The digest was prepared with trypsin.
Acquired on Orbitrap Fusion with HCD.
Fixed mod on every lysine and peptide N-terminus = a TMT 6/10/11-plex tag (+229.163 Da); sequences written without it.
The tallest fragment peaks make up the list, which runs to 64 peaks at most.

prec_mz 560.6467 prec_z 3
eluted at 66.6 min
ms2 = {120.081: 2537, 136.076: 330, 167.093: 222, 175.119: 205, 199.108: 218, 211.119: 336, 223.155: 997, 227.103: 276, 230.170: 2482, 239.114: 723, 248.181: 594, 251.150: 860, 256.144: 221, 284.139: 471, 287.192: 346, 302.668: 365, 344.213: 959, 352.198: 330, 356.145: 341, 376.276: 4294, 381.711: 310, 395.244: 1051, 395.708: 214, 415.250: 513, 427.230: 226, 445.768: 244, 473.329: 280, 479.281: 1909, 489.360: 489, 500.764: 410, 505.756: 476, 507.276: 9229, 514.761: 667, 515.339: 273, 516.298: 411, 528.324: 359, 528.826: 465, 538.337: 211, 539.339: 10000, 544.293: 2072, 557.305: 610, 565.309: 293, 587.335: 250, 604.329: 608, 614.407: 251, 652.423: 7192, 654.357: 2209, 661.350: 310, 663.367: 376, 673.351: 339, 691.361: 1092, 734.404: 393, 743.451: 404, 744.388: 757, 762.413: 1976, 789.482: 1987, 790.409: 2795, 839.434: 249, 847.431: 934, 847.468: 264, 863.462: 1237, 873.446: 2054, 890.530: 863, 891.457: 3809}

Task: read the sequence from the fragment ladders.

The 3+ precursor ion, m/z 560.6467, has neutral mass 1678.918 Da.

The y ions, taken from the C-terminus, build up from water plus a proton (19.018):
y1 376.276: +357.258 = K(+229.16)
y2 539.339: +163.063 = Y
y3 652.423: +113.084 = L/I
y4 789.482: +137.059 = H
y5 890.530: +101.048 = T
From the last y ion to the whole peptide (MH+): 789.40 = a stretch of undetermined residues

b series, read from the N-terminus, beginning at a proton (1.007):
b1 287.192: +286.185 = G with the terminal +229.16
b2 344.213: +57.021 = G
b3 507.276: +163.063 = Y
b4 604.329: +97.053 = P
b5 790.409: +186.080 = W
b6 891.457: +101.048 = T

The peptide that matches is GGYPWTHLYK, with a calculated mass of 1678.924 Da. Telling L from I takes more than these masses.

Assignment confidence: 0.99
Interpreted peaks:
376.276  y1
539.339  y2
652.423  y3
789.482  y4
395.244  y4²⁺
890.530  y5
445.768  y5²⁺
587.335  y7²⁺
287.192  b1
344.213  b2
507.276  b3
604.329  b4
790.409  b5
891.457  b6
514.761  b7²⁺
873.446  b6-H2O
505.756  b7-H2O²⁺
479.281  a3
762.413  a5
863.462  a6
211.119  int(TH-CO)
223.155  int(HL-CO)
239.114  int(TH)
251.150  int(HL)
256.144  int(PW-CO)
284.139  int(PW)
352.198  int(THL)
136.076  immonium Y
230.170  intact tag